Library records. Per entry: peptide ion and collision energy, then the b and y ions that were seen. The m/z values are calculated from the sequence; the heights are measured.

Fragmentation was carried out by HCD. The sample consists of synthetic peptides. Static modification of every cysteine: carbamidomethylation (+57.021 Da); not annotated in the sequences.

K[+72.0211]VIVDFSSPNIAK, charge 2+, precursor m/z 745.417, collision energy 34
147.113;23 y1
218.150;9 y2
300.192;100 b2
413.276;42 b3
542.330;64 y5
629.362;16 y6
716.394;25 y7
863.462;29 y8
978.489;47 y9
1077.557;68 y10
1159.599;10 b10
1190.642;81 y11

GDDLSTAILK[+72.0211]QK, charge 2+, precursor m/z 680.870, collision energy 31
147.113;12 y1
173.056;25 b2
275.171;21 y2
288.083;100 b3
401.167;8 b4
437.274;1 y7^2+
475.287;45 y3
488.199;9 b5
588.372;39 y4
589.246;1 b6
652.359;1 y11^2+
660.284;4 b7
701.456;36 y5
772.493;31 y6
773.368;2 b8
873.540;39 y7
886.452;1 b9
960.572;70 y8
1073.656;6 y9
1188.683;2 y10
1214.626;1 b11

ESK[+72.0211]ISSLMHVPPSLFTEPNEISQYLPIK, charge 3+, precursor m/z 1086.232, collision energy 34
147.113;26 y1
217.082;3 b2
260.197;8 y2
309.161;3 b5^2+
357.250;100 y3
417.198;59 b3
470.334;25 y4
530.282;8 b4
633.397;13 y5
651.359;11 y11^2+
761.456;6 y6
848.488;47 y7
948.471;4 b8
961.572;18 y8
1037.049;12 y18^2+
1085.530;34 b9
1090.614;11 y9
1148.562;4 b20^2+
1184.598;48 b10
1204.657;12 y10
1281.651;5 b11
1301.710;80 y11
1430.753;10 y12
1531.800;6 y13

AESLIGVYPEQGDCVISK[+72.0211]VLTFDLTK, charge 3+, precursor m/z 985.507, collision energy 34
147.113;35 y1
201.087;40 b2
248.160;31 y2
288.119;39 b3
361.245;28 y3
401.203;17 b4
476.271;41 y4
623.340;47 y5
670.377;28 b7
724.388;85 y6
837.472;100 y7
936.540;76 y8
1136.656;25 y9
1223.688;82 y10
1336.772;50 y11

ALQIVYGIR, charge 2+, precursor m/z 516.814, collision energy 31
175.119;100 y1
185.128;37 b2
288.203;14 y2
304.182;12 y5^2+
313.187;25 b3
345.224;10 y3
426.271;11 b4
508.288;78 y4
525.340;3 b5
607.356;50 y5
720.440;51 y6
745.424;4 b7
848.499;33 y7
858.508;1 b8

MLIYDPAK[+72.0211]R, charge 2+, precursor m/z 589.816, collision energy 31
175.119;8 y1
245.132;58 b2
272.166;2 y4^2+
329.680;1 y5^2+
358.216;12 b3
375.235;1 y2
411.211;1 y6^2+
446.272;1 y3
467.753;1 y7^2+
521.279;1 b4
524.295;1 y8^2+
543.325;100 y4
636.306;1 b5
658.352;23 y5
733.359;1 b6
821.415;46 y6
934.499;31 y7
1047.583;3 y8

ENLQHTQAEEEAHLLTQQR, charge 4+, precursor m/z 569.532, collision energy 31
175.119;34 y1
244.093;20 b2
266.646;4 y4^2+
299.175;1 y7^3+
303.178;12 y2
311.651;1 b5^2+
323.188;1 y5^2+
362.175;3 b6^2+
426.204;2 b7^2+
431.236;14 y3
448.259;46 y7^2+
483.778;40 y8^2+
485.235;1 b4
518.262;3 y13^3+
526.244;4 b9^2+
532.284;64 y4
544.253;1 b14^3+
548.299;18 y9^2+
590.765;1 b10^2+
597.631;28 y15^3+
612.820;58 y10^2+
622.294;5 b5
640.317;3 y16^3+
645.368;100 y5
655.286;1 b11^2+
677.341;42 y11^2+
678.012;14 y17^3+
712.860;53 y12^2+
716.026;9 y18^3+
758.452;71 y6
776.889;6 y13^2+
827.413;36 y14^2+
872.418;1 b15^2+
895.511;24 y7
895.943;7 y15^2+
922.942;1 b16^2+
966.548;12 y8
1016.514;2 y17^2+
1051.480;2 b9
1095.591;3 y9
1180.523;1 b10
1224.633;3 y10
1353.676;1 y11
1424.713;3 y12
1653.819;1 y14

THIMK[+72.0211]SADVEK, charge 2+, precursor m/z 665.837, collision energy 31
147.113;21 y1
239.114;100 b2
276.155;13 y2
281.148;1 y5^2+
352.198;46 b3
375.224;11 y3
421.215;1 b7^2+
478.729;1 b8^2+
483.238;8 b4
490.242;8 y8^2+
490.251;8 y4
546.784;1 y9^2+
561.288;6 y5
615.313;9 y10^2+
648.320;28 y6
683.354;8 b5
770.387;3 b6
841.424;2 b7
848.436;12 y7
956.451;12 b8
979.477;36 y8
1055.519;3 b9
1092.561;38 y9
1184.562;2 b10

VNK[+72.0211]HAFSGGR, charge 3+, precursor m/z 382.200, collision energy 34
175.119;32 y1
232.140;4 y2
289.162;16 y3
366.183;30 y7^2+
376.194;47 y4
414.235;6 b3
466.241;5 y8^2+
523.262;70 y5
551.294;2 b4
594.299;100 y6
731.358;47 y7

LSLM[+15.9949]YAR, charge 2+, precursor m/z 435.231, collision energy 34
175.119;100 y1
201.123;38 b2
246.156;30 y2
335.173;9 y5^2+
409.219;76 y3
556.255;75 y4
669.339;46 y5
756.371;75 y6

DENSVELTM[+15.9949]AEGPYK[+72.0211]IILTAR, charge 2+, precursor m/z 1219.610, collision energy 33
175.119;17 y1
245.077;22 b2
246.156;10 y2
347.204;29 y3
359.120;15 b3
446.152;23 b4
460.288;31 y4
545.220;6 b5
573.372;31 y5
674.263;8 b6
686.456;19 y6
702.398;6 y12^2+
787.347;2 b7
886.572;12 y7
888.395;2 b8
1146.688;32 y9
1203.710;100 y10
1332.752;48 y11
1403.789;56 y12
1550.825;17 y13
1651.872;25 y14
1764.956;8 y15
1893.999;7 y16

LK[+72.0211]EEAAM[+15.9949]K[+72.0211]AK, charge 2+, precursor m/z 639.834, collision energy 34
147.113;16 y1
218.150;8 y2
314.207;52 b2
418.266;16 y3
443.250;18 b3
565.301;10 y4
572.293;4 b4
583.292;11 y9^2+
636.339;20 y5
643.330;2 b5
707.376;24 y6
836.418;39 y7
965.461;100 y8
1165.577;9 y9

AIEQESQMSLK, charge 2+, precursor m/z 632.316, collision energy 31
147.113;50 y1
185.128;100 b2
260.197;10 y2
314.171;15 b3
347.229;35 y3
478.269;24 y4
540.255;3 y9^2+
606.328;12 y5
658.304;6 b6
693.360;72 y6
822.403;47 y7
917.403;3 b8
950.461;46 y8
1004.435;2 b9
1079.504;62 y9
1117.519;2 b10